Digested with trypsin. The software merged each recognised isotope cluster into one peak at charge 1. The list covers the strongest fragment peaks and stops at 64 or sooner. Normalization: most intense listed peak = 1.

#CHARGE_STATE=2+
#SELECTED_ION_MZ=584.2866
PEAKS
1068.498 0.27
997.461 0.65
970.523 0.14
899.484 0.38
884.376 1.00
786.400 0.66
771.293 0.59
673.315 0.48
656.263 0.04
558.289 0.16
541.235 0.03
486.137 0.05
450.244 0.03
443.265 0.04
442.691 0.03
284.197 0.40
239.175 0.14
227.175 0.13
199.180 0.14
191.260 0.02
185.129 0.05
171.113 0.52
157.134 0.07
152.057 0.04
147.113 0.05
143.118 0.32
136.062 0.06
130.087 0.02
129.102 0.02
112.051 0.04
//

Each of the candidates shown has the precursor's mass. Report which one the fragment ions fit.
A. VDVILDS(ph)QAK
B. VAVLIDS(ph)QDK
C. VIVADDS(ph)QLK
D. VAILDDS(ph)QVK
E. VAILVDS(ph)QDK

Best fit: D

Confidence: 99%
Ion assignments: 884.376 y7 | 786.400 y7-H3PO4 | 997.461 y8 | 771.293 y6 | 171.113 b2 | 673.315 y6-H3PO4 | 284.197 b3 | 899.484 y8-H3PO4 | 143.118 a2 | 1068.498 y9 | 558.289 y5-H3PO4 | 970.523 y9-H3PO4 | 199.180 internal IL-CO | 227.175 internal IL | 157.134 internal AI-CO | 185.129 internal AI | 147.113 y1 | 656.263 y5 | 443.265 y4-H3PO4 | 541.235 y4 | 450.244 y8-H3PO4++ | 442.691 y7++ | 130.087 y1-NH3 | 129.102 y1-H2O